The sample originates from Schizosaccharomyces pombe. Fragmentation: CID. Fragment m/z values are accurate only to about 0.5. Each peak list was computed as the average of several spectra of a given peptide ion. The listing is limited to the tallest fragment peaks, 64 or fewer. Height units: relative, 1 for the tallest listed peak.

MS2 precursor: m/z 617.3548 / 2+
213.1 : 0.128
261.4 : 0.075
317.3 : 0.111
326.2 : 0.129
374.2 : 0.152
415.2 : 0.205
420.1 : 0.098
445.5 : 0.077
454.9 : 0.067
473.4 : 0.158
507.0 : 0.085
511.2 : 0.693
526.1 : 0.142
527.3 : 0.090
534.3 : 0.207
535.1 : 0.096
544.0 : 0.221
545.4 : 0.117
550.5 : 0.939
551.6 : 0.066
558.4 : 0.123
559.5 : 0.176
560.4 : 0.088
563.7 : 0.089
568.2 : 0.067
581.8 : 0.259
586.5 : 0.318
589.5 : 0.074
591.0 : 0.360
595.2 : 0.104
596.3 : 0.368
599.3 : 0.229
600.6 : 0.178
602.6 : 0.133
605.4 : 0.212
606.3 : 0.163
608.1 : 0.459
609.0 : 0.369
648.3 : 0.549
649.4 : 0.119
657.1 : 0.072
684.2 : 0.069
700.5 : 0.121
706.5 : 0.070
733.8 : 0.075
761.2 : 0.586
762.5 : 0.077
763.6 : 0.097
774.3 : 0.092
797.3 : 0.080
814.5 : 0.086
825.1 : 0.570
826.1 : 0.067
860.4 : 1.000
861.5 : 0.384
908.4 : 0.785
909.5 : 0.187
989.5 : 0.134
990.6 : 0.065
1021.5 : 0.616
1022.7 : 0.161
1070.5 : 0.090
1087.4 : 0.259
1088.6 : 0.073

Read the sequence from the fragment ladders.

The precursor has m/z 617.3548 and charge 2+, which gives a neutral mass of 1232.695 Da.

y ladder as read from the C-terminus, with water plus a proton (19.018) as the base:
y ion 420.1: +401.1 = an open gap
y ion 534.3: +114.2 = N
y ion 648.3: +114.0 = N
y ion 761.2: +112.9 = L/I
y ion 908.4: +147.2 = F
y ion 1021.5: +113.1 = L/I
From the last y ion to the whole peptide (MH+): 212.2 = a gap consistent with D + P, or L/I + V

b ladder, starting at 1.007 for a proton, read from the N-terminus:
b2 213.1: +212.1 = a gap consistent with D + P, or L/I + V
b3 326.2: +113.1 = L/I
b4 473.4: +147.2 = F
b5 586.5: +113.1 = L/I
b6 700.5: +114.0 = N
b7 814.5: +114.0 = N
b9 1087.4: +272.9 = a gap consistent with S + W
Subtract the last b ion from the whole peptide (MH+, less water): 128.3 = K/Q

These steps get as far as <212.1>LFLNN<272.9>(K/Q), leaving the gaps open. Mass does not tell L from I, so L stands for either.

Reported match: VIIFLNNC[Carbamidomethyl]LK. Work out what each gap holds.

VI weighs 212.152, for the gap of 212.1.
C[Carbamidomethyl]L weighs 273.115, for the gap of 272.9.
The peptide's calculated mass is 1232.695 Da.

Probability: 0.99
Ions assigned: 908.4 is y(7), 511.2 is y(8)²⁺, 1021.5 is y(8), 761.2 is y(6), 648.3 is y(5), 608.1 is p-H2O²⁺, 586.5 is b(5), 1087.4 is b(9), 534.3 is y(4), 909.5 is y(7) M+1, 473.4 is b(4), 326.2 is b(3), 213.1 is b(2), 700.5 is b(6), 649.4 is y(5) M+1, 420.1 is y(3), 1070.5 is b(9)-NH3, 814.5 is b(7), 797.3 is b(7)-NH3, 1088.6 is b(9) M+1, 454.9 is y(7)²⁺